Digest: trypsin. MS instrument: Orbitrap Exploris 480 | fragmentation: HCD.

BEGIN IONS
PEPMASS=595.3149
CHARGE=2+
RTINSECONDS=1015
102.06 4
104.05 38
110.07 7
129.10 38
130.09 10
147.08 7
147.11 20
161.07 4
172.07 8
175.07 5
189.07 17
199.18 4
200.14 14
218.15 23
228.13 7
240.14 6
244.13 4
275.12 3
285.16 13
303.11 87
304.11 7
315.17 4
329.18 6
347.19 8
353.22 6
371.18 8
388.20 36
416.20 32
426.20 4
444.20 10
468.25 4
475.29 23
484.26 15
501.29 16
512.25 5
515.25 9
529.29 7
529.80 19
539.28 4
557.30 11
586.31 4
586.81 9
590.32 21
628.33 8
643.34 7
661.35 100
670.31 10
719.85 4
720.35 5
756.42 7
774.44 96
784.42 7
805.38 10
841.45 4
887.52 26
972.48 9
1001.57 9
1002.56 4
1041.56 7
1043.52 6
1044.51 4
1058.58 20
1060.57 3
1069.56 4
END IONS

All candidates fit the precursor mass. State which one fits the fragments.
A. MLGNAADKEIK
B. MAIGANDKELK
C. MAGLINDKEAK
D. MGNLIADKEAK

Option D. Match counts for b and y ions: 6 for A, 4 for B, 9 for C and 18 for D.

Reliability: almost certain, 99%
Fragment annotation: y1 (147.11); y2 (218.15); y3 (347.19); y4 (475.29); y5 (590.32); y6 (661.35); y7 (774.44); y8 (887.52); y9 (1001.57); y9++ (501.29); y10 (1058.58); y10++ (529.80); b2 (189.07); b3 (303.11); b4 (416.20); b5 (529.29); b9 (972.48); b10 (1043.52); y1-H2O (129.10); y1-NH3 (130.09); y2-H2O (200.14); y3-H2O (329.18); y6-H2O (643.34); y7-H2O (756.42); y10-NH3 (1041.56); b5-NH3 (512.25); a2 (161.07); a3 (275.12); a4 (388.20); prec-H2O++ (586.31); prec-NH3++ (586.81); GN internal (172.07); NL internal (228.13); DK internal (244.13); GNL internal (285.16); ADK internal (315.17); Imm-E (102.06); Imm-M (104.05)